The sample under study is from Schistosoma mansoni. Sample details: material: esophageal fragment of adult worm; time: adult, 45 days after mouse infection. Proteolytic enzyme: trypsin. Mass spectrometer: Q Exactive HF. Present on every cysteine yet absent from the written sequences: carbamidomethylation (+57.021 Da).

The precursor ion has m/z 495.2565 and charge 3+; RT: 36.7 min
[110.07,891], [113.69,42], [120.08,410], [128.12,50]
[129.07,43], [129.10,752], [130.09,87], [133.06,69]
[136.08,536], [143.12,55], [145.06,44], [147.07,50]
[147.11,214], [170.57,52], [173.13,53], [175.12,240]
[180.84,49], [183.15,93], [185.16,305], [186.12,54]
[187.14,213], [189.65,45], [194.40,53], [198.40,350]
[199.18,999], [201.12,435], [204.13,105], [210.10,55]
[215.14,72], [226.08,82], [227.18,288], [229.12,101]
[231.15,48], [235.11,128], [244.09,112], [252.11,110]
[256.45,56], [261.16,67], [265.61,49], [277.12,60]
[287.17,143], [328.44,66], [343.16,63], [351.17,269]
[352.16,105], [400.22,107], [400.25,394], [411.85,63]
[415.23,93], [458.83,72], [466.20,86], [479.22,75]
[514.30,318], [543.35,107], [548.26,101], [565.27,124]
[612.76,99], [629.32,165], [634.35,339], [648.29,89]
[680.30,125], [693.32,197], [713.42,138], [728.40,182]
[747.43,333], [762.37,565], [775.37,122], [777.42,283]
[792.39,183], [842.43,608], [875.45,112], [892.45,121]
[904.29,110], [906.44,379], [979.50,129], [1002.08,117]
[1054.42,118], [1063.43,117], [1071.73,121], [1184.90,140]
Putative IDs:
#1 ILDVHNVDVQM(ox)GK - 0.99
Elemental formula: C63H106N18O21S
Monoisotopic mass: 1482.7501 Da
Error: -1.6 ppm
Intensity explained: 44%
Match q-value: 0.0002
From protein: Mitochondrial import inner membrane translocase subunit TIM44 (A0A3Q0KQU6)
Species: Schistosoma mansoni
Measured neutral mass: 1482.748 Da
Fragment annotation: y1 +K (147.11), y2 +G (204.13), y3 +M(ox) (351.17), y4 +Q (479.22), y6 +DV (693.32), y7 +V (792.39), y8 +N (906.44), b2 +IL (227.18), y1-H2O (129.10), y1-NH3 (130.09), y2-H2O (186.12), y3-CH4SO (287.17), y4-CH4SO (415.23), y5-CH4SO (514.30), y6-CH4SO (629.32), y7-CH4SO (728.40), y8-CH4SO (842.43), y9-CH4SO (979.50), a2 (199.18), internal DVQ (343.16), internal DVH (352.16), internal DVHN (466.20), Imm-H (110.07)